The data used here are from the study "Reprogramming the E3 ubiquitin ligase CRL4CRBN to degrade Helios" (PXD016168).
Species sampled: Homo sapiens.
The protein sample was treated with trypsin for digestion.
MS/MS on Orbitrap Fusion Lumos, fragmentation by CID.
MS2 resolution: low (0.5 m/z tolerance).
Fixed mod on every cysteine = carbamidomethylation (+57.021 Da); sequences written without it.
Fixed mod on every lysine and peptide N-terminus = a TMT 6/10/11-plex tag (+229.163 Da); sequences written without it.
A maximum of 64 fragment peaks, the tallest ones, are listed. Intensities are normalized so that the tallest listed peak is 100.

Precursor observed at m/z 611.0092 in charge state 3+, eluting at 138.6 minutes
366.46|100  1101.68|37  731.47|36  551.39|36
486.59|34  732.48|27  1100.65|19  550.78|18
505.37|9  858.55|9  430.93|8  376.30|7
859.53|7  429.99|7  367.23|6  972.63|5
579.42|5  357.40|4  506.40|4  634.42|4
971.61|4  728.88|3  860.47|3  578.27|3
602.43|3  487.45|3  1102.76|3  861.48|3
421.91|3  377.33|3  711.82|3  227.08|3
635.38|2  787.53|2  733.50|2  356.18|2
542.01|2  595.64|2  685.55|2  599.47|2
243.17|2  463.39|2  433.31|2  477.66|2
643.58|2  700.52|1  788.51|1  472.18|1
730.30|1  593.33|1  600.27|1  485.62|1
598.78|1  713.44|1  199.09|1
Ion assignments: 376.30 -> y1 +K, 505.37 -> y2 +E, 634.42 -> y3 +E, 731.47 -> y4 +P, 366.46 -> y4++, 430.93 -> y5++ +E, 787.53 -> b5, 858.55 -> b6 +A, 429.99 -> b6++, 971.61 -> b7 +L, 486.59 -> b7++, 1100.65 -> b8 +E, 550.78 -> b8++, 542.01 -> b8-H2O++, 377.33 -> y1 iso1, 506.40 -> y2 iso1, 788.51 -> b5 iso1
What it could be: {"LESLDALEPEEK": "high"}
Modifications: only the fixed ones
Precursor mass error: +1.6 ppm
Share of listed intensity explained: 59%
Bonds covered: 7 of 11
Protein's organism: Homo sapiens
Order not shown by the fragments: L1-D5